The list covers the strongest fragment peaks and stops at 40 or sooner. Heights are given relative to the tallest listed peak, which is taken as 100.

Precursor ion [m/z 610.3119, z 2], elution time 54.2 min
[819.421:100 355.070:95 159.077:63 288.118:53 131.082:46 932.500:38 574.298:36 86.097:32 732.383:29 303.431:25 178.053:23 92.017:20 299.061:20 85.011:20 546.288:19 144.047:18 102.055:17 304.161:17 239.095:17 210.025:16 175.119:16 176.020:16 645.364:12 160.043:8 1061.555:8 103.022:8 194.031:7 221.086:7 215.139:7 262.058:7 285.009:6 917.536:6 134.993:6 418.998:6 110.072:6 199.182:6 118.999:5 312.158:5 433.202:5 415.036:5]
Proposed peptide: SAEISSVLEER (prob. 0.99)
Modifications: none; Elemental formula: C50H86N14O21; Calculated monoisotopic mass: 1218.6092 Da; Precursor error: +0.0 ppm; Matched intensity: 53%; Bond coverage: 9 of 10; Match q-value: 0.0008; Organism: Drosophila virilis; Order taken from the database: S1-A2
Ions assigned: {"86.097": "imm. L/I", "102.055": "imm. E", "131.082": "a2+", "159.077": "b2+", "175.119": "y1+", "288.118": "b3+", "304.161": "y2+", "433.202": "y3+", "546.288": "y4+", "645.364": "y5+", "732.383": "y6+", "819.421": "y7+", "932.500": "y8+", "1061.555": "y9+"}

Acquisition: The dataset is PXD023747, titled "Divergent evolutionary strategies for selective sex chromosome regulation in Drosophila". Taxon: Drosophila virilis. Conditions of this sample: treatment: FLAG pull-down of MSL2vir-FLAG; extract: anti-FLAG affinity purification, on-bead tryptic digest. Digestion: trypsin. How were the spectra acquired? On Q Exactive HF, using HCD.